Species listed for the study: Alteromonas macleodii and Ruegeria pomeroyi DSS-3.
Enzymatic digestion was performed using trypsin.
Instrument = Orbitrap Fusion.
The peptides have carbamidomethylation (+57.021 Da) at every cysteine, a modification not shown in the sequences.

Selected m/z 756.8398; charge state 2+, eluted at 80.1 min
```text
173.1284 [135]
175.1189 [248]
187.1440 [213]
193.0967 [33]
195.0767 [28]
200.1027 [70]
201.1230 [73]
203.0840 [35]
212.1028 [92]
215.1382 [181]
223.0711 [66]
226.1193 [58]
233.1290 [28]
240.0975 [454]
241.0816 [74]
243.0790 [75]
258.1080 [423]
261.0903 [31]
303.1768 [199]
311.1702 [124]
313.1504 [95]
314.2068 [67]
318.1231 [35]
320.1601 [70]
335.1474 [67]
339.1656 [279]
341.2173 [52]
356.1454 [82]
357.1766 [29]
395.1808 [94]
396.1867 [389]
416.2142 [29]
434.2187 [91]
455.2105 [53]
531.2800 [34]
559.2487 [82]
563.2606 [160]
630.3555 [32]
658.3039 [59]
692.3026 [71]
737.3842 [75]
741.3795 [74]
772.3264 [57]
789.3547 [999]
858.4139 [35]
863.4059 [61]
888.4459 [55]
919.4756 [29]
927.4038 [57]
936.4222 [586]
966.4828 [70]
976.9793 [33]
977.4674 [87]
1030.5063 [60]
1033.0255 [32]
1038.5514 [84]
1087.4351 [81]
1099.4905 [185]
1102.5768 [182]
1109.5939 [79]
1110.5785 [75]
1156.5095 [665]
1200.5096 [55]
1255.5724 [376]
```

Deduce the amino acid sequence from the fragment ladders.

Neutral precursor mass: 1511.665 Da, from m/z 756.8398 at charge 2+.

y ladder, read from the C-terminal end, beginning with water plus a proton (19.018):
y1 175.1189: +156.1011 = R
y2 335.1474: +160.0285 = C(+57.02)
y3 434.2187: +99.0713 = V
y4 563.2606: +129.0419 = E
y5 692.3026: +129.0420 = E
y6 789.3547: +97.0521 = P
y7 936.4222: +147.0675 = F
y8 1099.4905: +163.0683 = Y
y9 1156.5095: +57.0190 = G
y10 1255.5724: +99.0629 = V
The whole peptide (MH+) lies 257.10 above the last y ion, matching tentatively A + W, or C(+57.02) + P, or E + Q, order unknown

Starting from a proton (1.007), the b series reads from the N-terminus:
b2 258.1080: +257.1007 = tentatively A + W, or C(+57.02) + P, or E + Q, order unknown
b3 357.1766: +99.0686 = V

These steps get as far as <gap 257.1007>VGYFPEEVCR, leaving the gaps open.

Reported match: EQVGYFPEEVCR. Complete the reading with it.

- EQ: calculated 257.101, observed 257.1007
Whole peptide: calculated 1511.671 Da, measured 1511.665.

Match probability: 0.99
Peak identities: 175.12 y1, 240.10 b2-18, 241.08 b2-17, 258.11 b2, 318.12 y2-17, 320.16 int(VGY), 335.15 y2, 339.17 b3-18, 356.15 int(PEE), 357.18 b3, 395.18 y6^2+, 396.19 b4-18, 434.22 y3, 455.21 int(PEEV), 559.25 b5-18, 563.26 y4, 692.30 y5, 772.33 y6-17, 789.35 y6, 936.42 y7, 1099.49 y8, 1156.51 y9, 1255.57 y10
Probably mixed in: TIVLCTGDM(+15.99)GFGAR [z=2] - 215.14 b2, 303.18 y3, 314.21 b3, 927.40 y9, 1087.44 y10, 1200.51 y11